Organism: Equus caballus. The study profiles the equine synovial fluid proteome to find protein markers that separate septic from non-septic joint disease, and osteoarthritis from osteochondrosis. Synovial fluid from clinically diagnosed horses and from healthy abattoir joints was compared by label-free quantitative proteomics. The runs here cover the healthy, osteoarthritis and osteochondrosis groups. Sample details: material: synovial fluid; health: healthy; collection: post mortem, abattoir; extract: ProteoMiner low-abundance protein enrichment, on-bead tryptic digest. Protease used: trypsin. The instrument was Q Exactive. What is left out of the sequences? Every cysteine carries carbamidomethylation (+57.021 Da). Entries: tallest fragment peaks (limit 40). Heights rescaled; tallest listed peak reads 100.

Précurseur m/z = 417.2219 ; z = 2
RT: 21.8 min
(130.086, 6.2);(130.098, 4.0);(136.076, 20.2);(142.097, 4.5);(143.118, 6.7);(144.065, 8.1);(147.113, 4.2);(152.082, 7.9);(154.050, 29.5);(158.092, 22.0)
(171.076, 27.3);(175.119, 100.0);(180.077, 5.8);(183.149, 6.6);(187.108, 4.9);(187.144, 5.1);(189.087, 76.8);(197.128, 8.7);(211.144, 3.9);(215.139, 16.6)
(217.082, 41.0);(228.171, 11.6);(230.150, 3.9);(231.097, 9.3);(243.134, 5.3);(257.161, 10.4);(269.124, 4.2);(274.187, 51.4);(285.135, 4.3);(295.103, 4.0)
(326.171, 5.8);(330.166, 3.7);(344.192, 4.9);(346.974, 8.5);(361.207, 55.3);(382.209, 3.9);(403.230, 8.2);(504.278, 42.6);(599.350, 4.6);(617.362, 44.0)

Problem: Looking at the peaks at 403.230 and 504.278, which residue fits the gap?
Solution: Peak-to-peak difference 101.048; matches threonine (T), residue mass 101.048.

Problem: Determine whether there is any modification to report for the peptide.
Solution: No modifications to list.

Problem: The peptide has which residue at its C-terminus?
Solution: Arginine, i.e. R.

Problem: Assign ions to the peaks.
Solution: y1+ = 175.119, y2+ = 274.187, y3+ = 403.230, y4+ = 504.278, y5+ = 617.362, b2+ = 217.082, b3+ = 330.166, y1-NH3+ = 158.092, y2-NH3+ = 257.161, y5-H2O+ = 599.350, a2+ = 189.087, internal-LT-CO = 187.144, internal-LT-H2O = 197.128, internal-LT = 215.139, internal-TE = 231.097, internal-EL = 243.134

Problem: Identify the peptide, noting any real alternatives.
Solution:
#1 SELTEVR [high]

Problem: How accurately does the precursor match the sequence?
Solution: The deviation from the calculated m/z of 417.2218 is +0.2 ppm.